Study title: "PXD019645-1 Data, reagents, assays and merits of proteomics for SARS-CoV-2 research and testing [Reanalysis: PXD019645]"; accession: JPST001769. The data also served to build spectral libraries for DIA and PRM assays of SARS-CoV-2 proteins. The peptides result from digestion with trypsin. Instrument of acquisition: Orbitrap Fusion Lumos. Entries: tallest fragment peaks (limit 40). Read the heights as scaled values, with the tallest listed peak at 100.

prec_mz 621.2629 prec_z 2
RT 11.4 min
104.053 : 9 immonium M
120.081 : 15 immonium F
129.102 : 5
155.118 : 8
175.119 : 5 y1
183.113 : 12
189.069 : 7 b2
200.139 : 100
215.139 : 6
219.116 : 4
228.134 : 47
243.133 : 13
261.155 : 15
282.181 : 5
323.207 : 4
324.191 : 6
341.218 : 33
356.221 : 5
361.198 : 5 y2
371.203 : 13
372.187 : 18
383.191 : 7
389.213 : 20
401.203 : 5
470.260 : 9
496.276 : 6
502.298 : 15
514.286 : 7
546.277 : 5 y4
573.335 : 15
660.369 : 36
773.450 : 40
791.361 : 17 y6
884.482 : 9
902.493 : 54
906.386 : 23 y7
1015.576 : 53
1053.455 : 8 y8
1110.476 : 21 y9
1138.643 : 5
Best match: MGFDMNNAWR (almost certain)
Modifications: none | Molecular formula: C53H76N16O15S2 | Bond coverage: 7 of 9 | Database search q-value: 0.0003 | Order not fixed by the main ion series: M5-N6, N7-A8